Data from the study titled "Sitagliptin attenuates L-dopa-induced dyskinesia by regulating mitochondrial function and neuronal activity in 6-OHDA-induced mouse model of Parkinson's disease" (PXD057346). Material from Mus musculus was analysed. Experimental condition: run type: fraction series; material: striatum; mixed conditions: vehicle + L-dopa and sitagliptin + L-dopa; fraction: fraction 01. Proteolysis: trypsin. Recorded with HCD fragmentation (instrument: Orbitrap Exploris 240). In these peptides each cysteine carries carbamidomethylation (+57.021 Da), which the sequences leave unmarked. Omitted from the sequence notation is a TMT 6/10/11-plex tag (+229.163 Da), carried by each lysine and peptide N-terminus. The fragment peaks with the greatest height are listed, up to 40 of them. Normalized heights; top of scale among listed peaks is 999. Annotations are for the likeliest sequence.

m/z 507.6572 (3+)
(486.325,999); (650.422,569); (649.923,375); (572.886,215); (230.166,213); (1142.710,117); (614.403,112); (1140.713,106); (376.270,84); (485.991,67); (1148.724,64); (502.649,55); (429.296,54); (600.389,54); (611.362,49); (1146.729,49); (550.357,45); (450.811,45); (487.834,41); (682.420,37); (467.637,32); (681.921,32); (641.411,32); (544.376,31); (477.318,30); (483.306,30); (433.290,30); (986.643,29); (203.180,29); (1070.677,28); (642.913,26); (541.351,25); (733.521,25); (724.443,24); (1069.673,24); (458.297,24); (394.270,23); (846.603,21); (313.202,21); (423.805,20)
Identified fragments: 230.166 is intact tag, 376.270 is y(1), 423.805 is y(3)^2, 483.306 is b(3)-CH4SO, 486.325 is precursor-CH4SO^3, 487.834 is y(4)^2, 544.376 is y(5)^2, 572.886 is y(6)^2, 611.362 is b(4)-CH4SO, 724.443 is b(5)-CH4SO, 733.521 is y(2), 846.603 is y(3)
Call: M[Oxidation]GIQLKK
Posterior probability: 0.90
Other contenders: none found
Chemical formula: C60[13C]12H128N13[15N]3O16S; Calculated monoisotopic mass: 1519.9729 Da; Error: -15.2 ppm; Bonds covered: 6 of 6; Measured neutral mass: 1519.950 Da; Residues whose order the peaks leave open: none